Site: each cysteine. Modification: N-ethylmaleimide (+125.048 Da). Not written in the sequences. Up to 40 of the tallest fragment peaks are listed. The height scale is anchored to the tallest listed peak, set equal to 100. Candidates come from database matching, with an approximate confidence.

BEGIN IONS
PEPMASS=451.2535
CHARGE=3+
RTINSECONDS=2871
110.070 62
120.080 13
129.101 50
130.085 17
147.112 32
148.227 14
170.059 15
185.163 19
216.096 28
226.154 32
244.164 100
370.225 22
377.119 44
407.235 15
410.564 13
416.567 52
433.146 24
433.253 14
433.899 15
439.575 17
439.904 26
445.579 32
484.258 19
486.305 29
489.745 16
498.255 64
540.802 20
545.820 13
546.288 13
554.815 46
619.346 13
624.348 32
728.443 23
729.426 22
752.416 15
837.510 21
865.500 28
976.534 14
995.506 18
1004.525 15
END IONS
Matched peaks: 147.112 = y1 +K, 244.164 = y2 +P, 486.305 = y8 2+, 370.225 = y9 3+ +H, 619.346 = y10 2+ +E, 995.506 = b8, 498.255 = b8 2+, 129.101 = y1-H2O, 130.085 = y1-NH3, 226.154 = y2-H2O, 545.820 = y9-H2O 2+, 489.745 = b8-NH3 2+, 546.288 = b9-NH3 2+, 216.096 = a2, 445.579 = parent-NH3 3+, 110.070 = immonium H, 120.080 = immonium F
Rank 1: NEHTIRPFIPK
Match confidence: 0.99
Formula: C62H98N18O16
Calculated monoisotopic mass: 1350.7408 Da
Precursor error: -1.6 ppm
Backbone bonds with an ion: 6 of 10
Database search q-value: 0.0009
Peptide ends: one end was not made by the enzyme
Residues the ladder does not order: T4-F8

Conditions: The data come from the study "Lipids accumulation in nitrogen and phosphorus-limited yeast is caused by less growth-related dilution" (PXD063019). Species listed for the study: Yarrowia lipolytica and Rhodotorula toruloides. Sample conditions: strain: IFO0880; material: cells; method: label-free data-dependent acquisition, Orbitrap Fusion Lumos. Digest: trypsin. Dissociation method: HCD.